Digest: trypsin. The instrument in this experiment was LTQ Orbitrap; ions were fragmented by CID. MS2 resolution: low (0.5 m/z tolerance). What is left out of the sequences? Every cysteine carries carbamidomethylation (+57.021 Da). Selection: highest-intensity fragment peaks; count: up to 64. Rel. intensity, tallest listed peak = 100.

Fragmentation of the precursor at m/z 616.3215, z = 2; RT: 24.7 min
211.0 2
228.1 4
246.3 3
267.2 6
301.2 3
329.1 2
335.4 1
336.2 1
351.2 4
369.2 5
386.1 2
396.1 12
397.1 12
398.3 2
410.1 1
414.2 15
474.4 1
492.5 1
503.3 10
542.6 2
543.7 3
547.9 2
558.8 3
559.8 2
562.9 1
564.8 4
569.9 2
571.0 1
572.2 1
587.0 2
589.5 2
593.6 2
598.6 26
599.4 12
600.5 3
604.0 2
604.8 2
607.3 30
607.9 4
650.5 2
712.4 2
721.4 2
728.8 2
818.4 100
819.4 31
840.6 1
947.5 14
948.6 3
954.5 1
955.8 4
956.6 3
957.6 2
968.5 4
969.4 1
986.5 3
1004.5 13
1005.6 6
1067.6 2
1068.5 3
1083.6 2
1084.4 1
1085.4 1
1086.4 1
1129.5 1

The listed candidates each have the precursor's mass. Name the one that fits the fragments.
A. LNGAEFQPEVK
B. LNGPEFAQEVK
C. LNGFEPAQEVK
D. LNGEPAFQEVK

Pick D, LNGEPAFQEVK. The b and y ions that match come to 10 for A, 10 for B, 10 for C and 14 for D.

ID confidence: 0.99
Annotation:
y2	246.3
y4	503.3
y7	818.4
y8	947.5
y9	1004.5
b2	228.1
b4	414.2
b9	986.5
b2-NH3	211.0
b3-H2O	267.2
b4-H2O	396.1
b4-NH3	397.1
b9-H2O	968.5
b10-H2O	1067.6
b10-NH3	1068.5
prec-H2O^2	607.3
y7+i	819.4
y8+i	948.6
y9+i	1005.6